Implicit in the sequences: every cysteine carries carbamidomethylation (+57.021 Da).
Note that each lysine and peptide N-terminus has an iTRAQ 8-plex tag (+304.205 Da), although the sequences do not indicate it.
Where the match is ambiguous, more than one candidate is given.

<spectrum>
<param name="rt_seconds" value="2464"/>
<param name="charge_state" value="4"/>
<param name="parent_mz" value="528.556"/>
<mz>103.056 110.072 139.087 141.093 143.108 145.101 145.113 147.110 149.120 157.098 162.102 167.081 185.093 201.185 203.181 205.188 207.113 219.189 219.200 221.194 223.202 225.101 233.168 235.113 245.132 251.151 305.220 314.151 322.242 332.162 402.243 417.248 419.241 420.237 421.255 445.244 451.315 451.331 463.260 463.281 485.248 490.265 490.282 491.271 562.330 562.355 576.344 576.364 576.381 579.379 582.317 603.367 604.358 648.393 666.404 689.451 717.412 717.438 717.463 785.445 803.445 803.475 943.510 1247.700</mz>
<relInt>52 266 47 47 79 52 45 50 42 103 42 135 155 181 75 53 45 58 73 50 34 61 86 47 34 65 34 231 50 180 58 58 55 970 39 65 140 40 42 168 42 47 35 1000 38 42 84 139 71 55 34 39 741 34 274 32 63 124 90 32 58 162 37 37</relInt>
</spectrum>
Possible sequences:
- DAILFPSFIHSQK - 65%
- DALLFPSFIHSQK - 35%
The sequence fits with Ile and with Leu.
Measured neutral mass: 2110.195 Da
Peak identities, taking the likeliest candidate:
- b2, 491.271
- b1, 420.237
- b3, 604.358
- y3, 666.404
- immonium H, 110.072
- a2, 463.281
- y4, 803.475
- int(PS), 185.093
- y1, 451.315
- a3, 576.364
- int(PS-H2O), 167.081
- b4, 717.438
- int(LFPS), 445.244
- int(IH), 251.151
- y4^2, 402.243
- y2, 579.379
- y2-NH3, 562.355
- int(SFIH), 485.248
- y8, 1247.700
- y3-H2O, 648.393
- y4-H2O, 785.445
- a4, 689.451

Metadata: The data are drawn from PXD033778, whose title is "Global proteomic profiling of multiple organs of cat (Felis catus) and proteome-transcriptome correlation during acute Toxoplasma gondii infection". The sample originates from Felis catus. Experimental condition: time: 7 days post-infection. The proteins had been digested by trypsin. Instrument of acquisition: TripleTOF 5600.